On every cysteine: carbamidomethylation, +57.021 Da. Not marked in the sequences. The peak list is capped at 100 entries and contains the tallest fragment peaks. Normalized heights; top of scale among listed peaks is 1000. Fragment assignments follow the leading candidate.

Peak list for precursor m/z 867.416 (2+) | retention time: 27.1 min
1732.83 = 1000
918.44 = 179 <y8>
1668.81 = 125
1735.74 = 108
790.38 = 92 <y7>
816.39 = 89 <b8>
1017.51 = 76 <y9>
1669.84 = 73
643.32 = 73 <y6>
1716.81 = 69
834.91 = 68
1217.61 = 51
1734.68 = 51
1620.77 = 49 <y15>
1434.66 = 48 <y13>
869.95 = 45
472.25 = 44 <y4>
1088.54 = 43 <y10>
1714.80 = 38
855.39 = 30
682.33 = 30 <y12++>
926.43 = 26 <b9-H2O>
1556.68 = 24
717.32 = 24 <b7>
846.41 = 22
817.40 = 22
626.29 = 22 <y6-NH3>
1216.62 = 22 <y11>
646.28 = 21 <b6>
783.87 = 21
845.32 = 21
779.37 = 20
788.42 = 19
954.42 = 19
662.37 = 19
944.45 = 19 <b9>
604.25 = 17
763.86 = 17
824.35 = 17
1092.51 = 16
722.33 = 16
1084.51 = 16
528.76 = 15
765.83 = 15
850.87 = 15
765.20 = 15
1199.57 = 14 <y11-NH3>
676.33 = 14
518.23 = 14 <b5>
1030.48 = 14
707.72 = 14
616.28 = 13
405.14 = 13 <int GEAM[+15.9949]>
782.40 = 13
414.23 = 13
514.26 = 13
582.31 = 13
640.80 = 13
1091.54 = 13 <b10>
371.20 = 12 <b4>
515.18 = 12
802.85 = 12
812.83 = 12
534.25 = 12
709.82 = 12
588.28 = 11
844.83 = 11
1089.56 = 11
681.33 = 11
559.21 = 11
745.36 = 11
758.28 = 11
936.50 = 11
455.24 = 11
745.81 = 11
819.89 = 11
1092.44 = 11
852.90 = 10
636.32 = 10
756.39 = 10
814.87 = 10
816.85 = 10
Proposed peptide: LGEAM[+15.9949]QAVQFGNPAER - confident, 99%
PTMs: oxidation on M5
Molecular formula: C73H116N22O25S
Monoisotopic mass: 1732.8203 Da
Bonds covered: 10 of 15
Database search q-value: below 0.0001
From protein: Lactaldehyde dehydrogenase (aldA, P25553)
Residues the ladder does not order: G2-E3, G11-N12, P13-R16

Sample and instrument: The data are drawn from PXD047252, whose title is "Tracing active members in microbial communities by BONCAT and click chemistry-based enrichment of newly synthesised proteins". Species in the dataset: Saccharomyces cerevisiae and Escherichia coli str. K-12 substr. W3110. The sample: extract: newly synthesised protein eluate (amino acid-blocked streptavidin beads). For digestion, trypsin was used. Mass spectrometer: Bruker Daltonics timsTOF series.